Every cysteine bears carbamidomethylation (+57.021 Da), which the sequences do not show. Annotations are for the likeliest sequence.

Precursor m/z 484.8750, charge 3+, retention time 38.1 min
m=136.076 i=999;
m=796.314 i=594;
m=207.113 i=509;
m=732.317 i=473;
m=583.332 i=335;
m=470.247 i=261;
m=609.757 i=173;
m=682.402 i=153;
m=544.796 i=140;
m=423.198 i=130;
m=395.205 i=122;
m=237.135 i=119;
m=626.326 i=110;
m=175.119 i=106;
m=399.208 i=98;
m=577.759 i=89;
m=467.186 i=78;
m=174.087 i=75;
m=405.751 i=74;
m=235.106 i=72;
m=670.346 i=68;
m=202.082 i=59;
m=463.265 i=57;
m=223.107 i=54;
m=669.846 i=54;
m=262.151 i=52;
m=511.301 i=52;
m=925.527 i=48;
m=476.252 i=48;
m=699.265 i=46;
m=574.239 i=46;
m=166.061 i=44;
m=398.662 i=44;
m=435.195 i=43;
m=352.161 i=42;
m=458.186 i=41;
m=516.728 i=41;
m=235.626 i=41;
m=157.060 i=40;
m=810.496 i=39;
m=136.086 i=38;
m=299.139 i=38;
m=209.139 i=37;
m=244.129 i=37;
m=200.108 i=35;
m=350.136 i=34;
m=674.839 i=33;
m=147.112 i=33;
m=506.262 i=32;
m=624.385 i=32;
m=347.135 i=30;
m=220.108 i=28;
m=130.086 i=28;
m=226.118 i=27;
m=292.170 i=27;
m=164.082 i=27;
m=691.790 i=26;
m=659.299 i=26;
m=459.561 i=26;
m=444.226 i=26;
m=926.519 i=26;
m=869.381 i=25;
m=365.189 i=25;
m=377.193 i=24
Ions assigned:
imm Y: 136.076
y1+: 175.119
a2+: 207.113
internal VH-CO: 209.139
b2+: 235.106
internal VH: 237.135
y5++: 350.136
internal DVH: 352.161
y6++: 398.662
internal ADVH: 423.198
y7-CH4SO++: 435.195
y7-H2O++: 458.186
y7++: 467.186
y9++: 574.239
y10-CH4SO++: 577.759
y10++: 609.757
y5+: 699.265
y6-CH4SO+: 732.317
y6+: 796.314
y7-CH4SO+: 869.381
Peptide candidates: {"AYADVHPMM(ox)MDR": "40%", "AYADVHPMMM(ox)DR": "35%", "AYADVHPM(ox)MMDR": "20%"}

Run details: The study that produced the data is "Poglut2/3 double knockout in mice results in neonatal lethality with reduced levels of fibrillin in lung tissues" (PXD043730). This one is from Mus musculus. Proteins were digested with trypsin. How were the spectra acquired? On Q Exactive, using HCD.